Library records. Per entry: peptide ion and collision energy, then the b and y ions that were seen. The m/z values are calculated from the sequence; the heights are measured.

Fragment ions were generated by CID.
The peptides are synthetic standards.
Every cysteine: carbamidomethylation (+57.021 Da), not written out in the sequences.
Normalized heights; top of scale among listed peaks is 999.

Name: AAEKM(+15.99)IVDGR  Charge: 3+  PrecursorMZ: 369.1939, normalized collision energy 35
143.081[140] (b2)
174.087[10] (y3^2)
200.613[20] (b4^2)
223.622[50] (y4^2)
232.140[170] (y2)
274.131[20] (b5^2)
280.164[40] (y5^2)
330.673[350] (b6^2)
347.167[999] (y3)
353.681[90] (y6^2)
380.207[240] (b7^2)
400.219[20] (b4)
417.729[140] (y7^2)
437.721[130] (b8^2)
446.236[320] (y4)
482.250[949] (y8^2)
517.769[270] (y9^2)
547.254[90] (b5)
559.320[50] (y5)
660.339[360] (b6)

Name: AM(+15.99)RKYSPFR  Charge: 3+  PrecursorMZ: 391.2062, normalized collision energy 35
175.119[294] (y1)
210.124[294] (y3^2)
252.142[118] (b4^2)
253.640[118] (y4^2)
322.187[176] (y2)
333.673[470] (b5^2)
335.171[118] (y5^2)
375.181[118] (b3)
377.189[705] (b6^2)
419.240[999] (y3)
477.269[235] (y7^2)
499.250[118] (b8^2)
503.276[176] (b4)
506.272[588] (y4)
550.787[118] (y8^2)
669.336[118] (y5)

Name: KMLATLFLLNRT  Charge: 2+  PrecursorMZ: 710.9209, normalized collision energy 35
260.143[50] (b2)
276.167[30] (y2)
373.227[80] (b3)
390.210[170] (y3)
438.769[40] (y7^2)
444.264[210] (b4)
459.778[20] (b8^2)
503.294[250] (y4)
516.320[30] (b9^2)
524.811[10] (y9^2)
545.312[80] (b5)
581.353[90] (y10^2)
616.378[300] (y5)
646.873[40] (y11^2)
651.392[999] (b11^2)
658.396[260] (b6)
763.446[609] (y6)
805.464[150] (b7)
876.530[300] (y7)
918.548[140] (b8)
977.578[360] (y8)
1031.632[120] (b9)
1048.615[380] (y9)
1145.675[20] (b10)
1161.699[370] (y10)
1292.740[260] (y11)
1301.776[50] (b11)

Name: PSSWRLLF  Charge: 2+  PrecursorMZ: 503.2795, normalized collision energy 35
166.086[240] (y1)
185.092[60] (b2)
272.124[40] (b3)
274.681[20] (y4^2)
279.170[120] (y2)
307.656[10] (b5^2)
364.198[130] (b6^2)
367.721[150] (y5^2)
392.254[200] (y3)
411.237[80] (y6^2)
420.740[999] (b7^2)
454.753[110] (y7^2)
458.203[160] (b4)
614.305[90] (b5)
727.389[110] (b6)
734.435[130] (y5)
821.467[340] (y6)
840.473[260] (b7)
908.499[120] (y7)